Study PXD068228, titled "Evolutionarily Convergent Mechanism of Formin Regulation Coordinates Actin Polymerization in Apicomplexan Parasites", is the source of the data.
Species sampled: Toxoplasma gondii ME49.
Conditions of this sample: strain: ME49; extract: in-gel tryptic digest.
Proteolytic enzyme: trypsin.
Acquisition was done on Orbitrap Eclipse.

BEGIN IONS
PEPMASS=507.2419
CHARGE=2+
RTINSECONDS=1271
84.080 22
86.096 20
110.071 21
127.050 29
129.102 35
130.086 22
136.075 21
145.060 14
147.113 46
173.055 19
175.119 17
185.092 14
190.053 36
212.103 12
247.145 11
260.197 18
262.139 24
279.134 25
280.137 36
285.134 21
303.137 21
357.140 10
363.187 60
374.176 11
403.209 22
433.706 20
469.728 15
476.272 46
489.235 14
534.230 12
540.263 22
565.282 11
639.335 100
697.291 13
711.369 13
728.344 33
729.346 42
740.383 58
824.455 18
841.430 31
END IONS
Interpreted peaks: y1 at 147.113 | y2 at 262.139 | y3 at 363.187 | y4 at 476.272 | y5 at 639.335 | y6 at 740.383 | y7 at 841.430 | b2 at 173.055 | y1-H2O at 129.102 | y1-NH3 at 130.086 | y8-H2O++ at 469.728 | b4-H2O at 357.140 | a2 at 145.060 | imm(K-NH3) at 84.080 | imm(L/I) at 86.096 | imm(Y) at 136.075
Ranking:
  GDTTYLTDK, probability 0.99
Modifications: none; Formula: C43H68N10O18; Error: -2.0 ppm; Explained intensity: 53%; Bonds covered: 7 of 8; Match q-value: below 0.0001; Source protein: Splicing factor 3b, subunit 3, putative (TGME49_230960, A0A125YIG4); Location: 1094-1102; Protein's organism: Toxoplasma gondii